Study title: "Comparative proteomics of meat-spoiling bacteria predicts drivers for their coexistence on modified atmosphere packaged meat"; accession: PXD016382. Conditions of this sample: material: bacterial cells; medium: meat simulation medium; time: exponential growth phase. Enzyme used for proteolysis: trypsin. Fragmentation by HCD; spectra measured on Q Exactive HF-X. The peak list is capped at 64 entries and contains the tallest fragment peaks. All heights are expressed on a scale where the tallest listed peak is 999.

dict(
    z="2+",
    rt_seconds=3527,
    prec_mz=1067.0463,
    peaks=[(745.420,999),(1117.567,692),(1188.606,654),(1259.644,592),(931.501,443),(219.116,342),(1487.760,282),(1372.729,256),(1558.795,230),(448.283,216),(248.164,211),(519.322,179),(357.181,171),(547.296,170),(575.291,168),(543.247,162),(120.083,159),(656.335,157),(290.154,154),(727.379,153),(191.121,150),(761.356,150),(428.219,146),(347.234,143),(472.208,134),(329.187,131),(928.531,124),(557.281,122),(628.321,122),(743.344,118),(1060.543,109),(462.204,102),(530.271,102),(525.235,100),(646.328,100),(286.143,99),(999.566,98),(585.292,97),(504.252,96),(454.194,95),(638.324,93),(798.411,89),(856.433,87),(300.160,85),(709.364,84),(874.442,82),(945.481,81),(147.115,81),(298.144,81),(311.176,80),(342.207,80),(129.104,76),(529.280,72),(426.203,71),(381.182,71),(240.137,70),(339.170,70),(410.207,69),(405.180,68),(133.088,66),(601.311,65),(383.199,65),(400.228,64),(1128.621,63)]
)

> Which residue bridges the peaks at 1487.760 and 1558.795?
Delta = 71.035; match: alanine (A) (residue mass 71.037).

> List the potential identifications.
FAAN(deam)GLADLAAGEWPEATVTK (0.99)

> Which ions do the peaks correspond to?
120.083 immonium F | 129.104 y1-H2O | 147.115 y1 | 191.121 a2 | 219.116 b2 | 248.164 y2 | 286.143 internal N(deam)GL | 290.154 b3 | 298.144 internal PEA | 300.160 internal LAD | 347.234 y3 | 357.181 internal AN(deam)GL | 405.180 b4 | 448.283 y4 | 462.204 b5 | 519.322 y5 | 547.296 a6 | 557.281 b6-H2O | 575.291 b6 | 628.321 b7-H2O | 646.328 b7 | 743.344 b8-H2O | 745.420 y7 | 761.356 b8 | 856.433 b9-H2O | 874.442 b9 | 931.501 y8 | 945.481 b10 | 1060.543 y9 | 1117.567 y10 | 1188.606 y11 | 1259.644 y12 | 1372.729 y13 | 1487.760 y14 | 1558.795 y15